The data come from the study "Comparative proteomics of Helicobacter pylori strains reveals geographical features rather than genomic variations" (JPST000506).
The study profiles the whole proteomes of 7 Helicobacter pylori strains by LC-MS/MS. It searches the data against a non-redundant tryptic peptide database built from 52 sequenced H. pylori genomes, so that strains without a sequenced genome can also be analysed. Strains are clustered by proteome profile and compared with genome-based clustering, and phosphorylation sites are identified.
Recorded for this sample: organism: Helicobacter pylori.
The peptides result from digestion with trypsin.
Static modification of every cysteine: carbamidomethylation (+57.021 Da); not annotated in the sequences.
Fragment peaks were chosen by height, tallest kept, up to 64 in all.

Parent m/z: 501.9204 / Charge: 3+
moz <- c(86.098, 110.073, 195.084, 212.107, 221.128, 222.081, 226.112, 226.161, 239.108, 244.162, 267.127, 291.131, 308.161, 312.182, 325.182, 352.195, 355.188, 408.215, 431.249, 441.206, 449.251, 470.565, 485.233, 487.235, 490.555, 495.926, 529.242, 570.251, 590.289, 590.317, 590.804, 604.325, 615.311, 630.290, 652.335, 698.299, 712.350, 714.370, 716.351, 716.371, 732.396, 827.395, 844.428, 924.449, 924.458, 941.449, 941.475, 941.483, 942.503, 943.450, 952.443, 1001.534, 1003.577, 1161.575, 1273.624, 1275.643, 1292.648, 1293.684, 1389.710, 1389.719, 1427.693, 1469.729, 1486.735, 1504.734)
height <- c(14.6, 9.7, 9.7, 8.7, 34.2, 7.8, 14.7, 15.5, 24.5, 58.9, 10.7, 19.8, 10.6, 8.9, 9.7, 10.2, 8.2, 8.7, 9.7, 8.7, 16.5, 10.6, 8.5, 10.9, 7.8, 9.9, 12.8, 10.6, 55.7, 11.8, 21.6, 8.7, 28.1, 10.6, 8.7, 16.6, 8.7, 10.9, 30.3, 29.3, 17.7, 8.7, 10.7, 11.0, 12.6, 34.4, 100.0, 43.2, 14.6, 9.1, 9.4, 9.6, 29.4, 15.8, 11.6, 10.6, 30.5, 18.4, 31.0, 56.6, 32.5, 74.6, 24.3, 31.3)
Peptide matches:
1. NPLTHPQTNEQPK [secure]
Formula: C64H102N20O22 | Calculated mass: 1502.7478 Da | Mass error: -5.6 ppm | Matched intensity: 38% | Neutral mass: 1502.739 Da | Residues whose order the peaks leave open: T4-H5, N9-Q11, P12-K13
Annotation: {"86.10": "imm(L/I)", "110.07": "imm(H)", "244.16": "y2", "308.16": "y5^2", "325.18": "b3", "352.20": "internal-LTH", "441.21": "internal-PQTN", "449.25": "internal-PLTH", "495.93": "parent-18^3", "570.25": "internal-PQTNE", "590.29": "y10^2", "615.31": "y5", "716.35": "y6", "827.40": "y7-17", "844.43": "y7", "924.45": "y8-17", "941.48": "y8", "1161.58": "y10-18", "1275.64": "y11-17", "1292.65": "y11", "1389.71": "y12"}